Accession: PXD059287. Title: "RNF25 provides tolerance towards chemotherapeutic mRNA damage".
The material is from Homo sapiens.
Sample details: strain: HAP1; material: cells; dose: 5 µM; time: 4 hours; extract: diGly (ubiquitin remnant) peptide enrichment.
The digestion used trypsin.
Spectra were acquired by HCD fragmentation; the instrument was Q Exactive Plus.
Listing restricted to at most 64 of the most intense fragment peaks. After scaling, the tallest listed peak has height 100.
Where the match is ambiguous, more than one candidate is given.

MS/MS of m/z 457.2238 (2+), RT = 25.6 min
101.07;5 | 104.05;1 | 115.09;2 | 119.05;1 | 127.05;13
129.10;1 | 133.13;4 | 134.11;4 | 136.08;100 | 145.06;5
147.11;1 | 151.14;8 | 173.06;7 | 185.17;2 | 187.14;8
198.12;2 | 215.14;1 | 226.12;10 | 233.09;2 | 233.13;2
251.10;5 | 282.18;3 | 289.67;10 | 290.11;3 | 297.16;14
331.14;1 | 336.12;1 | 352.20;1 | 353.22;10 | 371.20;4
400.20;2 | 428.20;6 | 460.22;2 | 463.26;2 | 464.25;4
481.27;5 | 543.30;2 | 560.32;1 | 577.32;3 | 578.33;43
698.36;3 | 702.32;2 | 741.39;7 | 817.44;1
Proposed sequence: GDYPQAMK(+4) - confident, 99%
PTMs: a SILAC label on K8; Calculated monoisotopic mass: 912.4313 Da; Precursor error: +1.9 ppm; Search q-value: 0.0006; From protein: Stress-induced-phosphoprotein 1 (STIP1, P31948); Residues: 374-381; Protein's organism: Homo sapiens; Observed mass: 912.433 Da
Identified fragments: 136.08: imm(Y); 578.33: y5; 297.16: internal-PQA; 289.67: y5^2; 353.22: y3; 226.12: internal-PQ; 151.14: y1; 741.39: y6; 173.06: b2; 428.20: internal-PQAM; 145.06: a2; 101.07: imm(Q); 481.27: y4; 371.20: y6^2; 464.25: y4-NH3; 134.11: y1-NH3; 133.13: y1-H2O; 282.18: y2; 463.26: y4-H2O; 460.22: internal-YPQA; 198.12: internal-PQ-CO; 331.14: internal-QAM; 104.05: imm(M); 336.12: b3